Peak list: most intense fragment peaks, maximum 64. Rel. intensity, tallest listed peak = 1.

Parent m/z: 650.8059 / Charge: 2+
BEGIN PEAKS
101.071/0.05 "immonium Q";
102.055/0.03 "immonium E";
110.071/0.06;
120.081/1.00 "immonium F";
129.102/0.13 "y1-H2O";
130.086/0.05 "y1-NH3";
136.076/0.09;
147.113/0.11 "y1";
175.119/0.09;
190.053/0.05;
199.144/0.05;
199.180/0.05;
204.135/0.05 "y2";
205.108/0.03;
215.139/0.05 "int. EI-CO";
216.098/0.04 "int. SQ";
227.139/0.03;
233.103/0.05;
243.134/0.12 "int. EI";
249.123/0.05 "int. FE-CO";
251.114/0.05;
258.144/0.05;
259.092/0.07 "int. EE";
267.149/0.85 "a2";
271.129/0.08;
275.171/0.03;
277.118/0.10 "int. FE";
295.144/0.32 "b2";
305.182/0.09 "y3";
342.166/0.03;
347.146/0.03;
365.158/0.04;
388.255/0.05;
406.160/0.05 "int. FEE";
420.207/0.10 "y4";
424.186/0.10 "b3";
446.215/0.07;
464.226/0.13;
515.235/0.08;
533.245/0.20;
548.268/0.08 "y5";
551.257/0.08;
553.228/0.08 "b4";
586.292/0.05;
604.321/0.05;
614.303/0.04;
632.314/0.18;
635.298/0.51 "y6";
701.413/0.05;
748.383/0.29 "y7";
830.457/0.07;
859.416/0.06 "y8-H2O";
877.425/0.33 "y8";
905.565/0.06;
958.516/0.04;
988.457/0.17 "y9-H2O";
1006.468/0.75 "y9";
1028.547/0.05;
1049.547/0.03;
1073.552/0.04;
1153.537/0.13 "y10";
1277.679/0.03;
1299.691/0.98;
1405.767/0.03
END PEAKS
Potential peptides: {"FFEEISQDTGK": "very high"}
Backbone bonds with an ion: 10 of 10
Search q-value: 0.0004
Order not fixed by the main ion series: none

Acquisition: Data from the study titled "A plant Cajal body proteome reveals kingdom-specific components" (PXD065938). Organism(s): Nicotiana benthamiana. Sample details: material: leaf nuclear fractions and isolated Cajal bodies; extract: fluorescence-activated sorted nuclei and particles, crosslink reversed; method: label-free, Orbitrap Exploris 480, top20 HCD; pooled peak list. The protease here was trypsin. Note that fragments of known charge are reported as if singly charged.